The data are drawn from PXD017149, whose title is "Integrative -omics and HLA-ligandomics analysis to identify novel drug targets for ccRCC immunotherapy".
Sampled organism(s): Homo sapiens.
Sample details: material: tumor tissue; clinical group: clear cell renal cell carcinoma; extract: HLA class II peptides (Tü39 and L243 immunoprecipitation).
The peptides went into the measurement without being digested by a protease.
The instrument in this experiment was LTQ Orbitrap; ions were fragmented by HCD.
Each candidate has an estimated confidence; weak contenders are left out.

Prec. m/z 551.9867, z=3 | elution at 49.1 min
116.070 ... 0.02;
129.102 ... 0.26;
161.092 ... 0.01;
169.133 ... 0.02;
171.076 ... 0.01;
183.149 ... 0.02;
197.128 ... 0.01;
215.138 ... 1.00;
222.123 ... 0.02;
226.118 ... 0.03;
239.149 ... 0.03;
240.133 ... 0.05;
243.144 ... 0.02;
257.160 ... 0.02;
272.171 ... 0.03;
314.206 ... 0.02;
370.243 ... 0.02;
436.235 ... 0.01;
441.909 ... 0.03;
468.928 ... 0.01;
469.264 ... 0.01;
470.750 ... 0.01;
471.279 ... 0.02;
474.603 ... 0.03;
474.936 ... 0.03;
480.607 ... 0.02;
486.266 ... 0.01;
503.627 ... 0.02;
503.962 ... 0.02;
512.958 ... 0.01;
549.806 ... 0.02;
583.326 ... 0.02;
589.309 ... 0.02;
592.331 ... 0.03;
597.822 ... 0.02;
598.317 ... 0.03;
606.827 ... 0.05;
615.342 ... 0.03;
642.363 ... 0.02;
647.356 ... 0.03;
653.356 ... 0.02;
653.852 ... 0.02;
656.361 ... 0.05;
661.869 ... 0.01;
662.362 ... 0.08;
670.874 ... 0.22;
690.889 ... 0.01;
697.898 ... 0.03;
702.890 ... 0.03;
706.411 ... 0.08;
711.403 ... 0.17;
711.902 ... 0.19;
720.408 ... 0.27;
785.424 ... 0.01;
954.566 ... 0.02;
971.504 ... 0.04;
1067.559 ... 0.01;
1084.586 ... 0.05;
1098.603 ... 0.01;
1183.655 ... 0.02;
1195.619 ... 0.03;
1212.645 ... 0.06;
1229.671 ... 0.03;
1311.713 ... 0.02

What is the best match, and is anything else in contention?
1) KQIWRIEGSNKVPV - 99%

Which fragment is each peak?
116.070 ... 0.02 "unassigned";
129.102 ... 0.26 "unassigned";
161.092 ... 0.01 "unassigned";
169.133 ... 0.02 "unassigned";
171.076 ... 0.01 "unassigned";
183.149 ... 0.02 "unassigned";
197.128 ... 0.01 "y2-H2O";
215.138 ... 1.00 "y2";
222.123 ... 0.02 "unassigned";
226.118 ... 0.03 "unassigned";
239.149 ... 0.03 "b2-H2O";
240.133 ... 0.05 "b2-NH3";
243.144 ... 0.02 "int NK";
257.160 ... 0.02 "b2";
272.171 ... 0.03 "unassigned";
314.206 ... 0.02 "y3";
370.243 ... 0.02 "b3";
436.235 ... 0.01 "unassigned";
441.909 ... 0.03 "unassigned";
468.928 ... 0.01 "unassigned";
469.264 ... 0.01 "b7-NH3 2+";
470.750 ... 0.01 "unassigned";
471.279 ... 0.02 "unassigned";
474.603 ... 0.03 "unassigned";
474.936 ... 0.03 "unassigned";
480.607 ... 0.02 "unassigned";
486.266 ... 0.01 "unassigned";
503.627 ... 0.02 "unassigned";
503.962 ... 0.02 "unassigned";
512.958 ... 0.01 "unassigned";
549.806 ... 0.02 "b9 2+";
583.326 ... 0.02 "unassigned";
589.309 ... 0.02 "unassigned";
592.331 ... 0.03 "unassigned";
597.822 ... 0.02 "b10-H2O 2+";
598.317 ... 0.03 "b10-NH3 2+";
606.827 ... 0.05 "b10 2+";
615.342 ... 0.03 "unassigned";
642.363 ... 0.02 "unassigned";
647.356 ... 0.03 "unassigned";
653.356 ... 0.02 "unassigned";
653.852 ... 0.02 "unassigned";
656.361 ... 0.05 "unassigned";
661.869 ... 0.01 "b11-H2O 2+";
662.362 ... 0.08 "b11-NH3 2+";
670.874 ... 0.22 "b11 2+";
690.889 ... 0.01 "y12-NH3 2+";
697.898 ... 0.03 "unassigned";
702.890 ... 0.03 "unassigned";
706.411 ... 0.08 "unassigned";
711.403 ... 0.17 "b12-H2O 2+";
711.902 ... 0.19 "b12-NH3 2+";
720.408 ... 0.27 "b12 2+";
785.424 ... 0.01 "unassigned";
954.566 ... 0.02 "unassigned";
971.504 ... 0.04 "unassigned";
1067.559 ... 0.01 "unassigned";
1084.586 ... 0.05 "unassigned";
1098.603 ... 0.01 "b9";
1183.655 ... 0.02 "unassigned";
1195.619 ... 0.03 "b10-NH3";
1212.645 ... 0.06 "b10";
1229.671 ... 0.03 "unassigned";
1311.713 ... 0.02 "unassigned"

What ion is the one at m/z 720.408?
That's b12 2+ at m/z 720.408, in other words the first 12 residues (KQIWRIEGSNKV), charge 2+.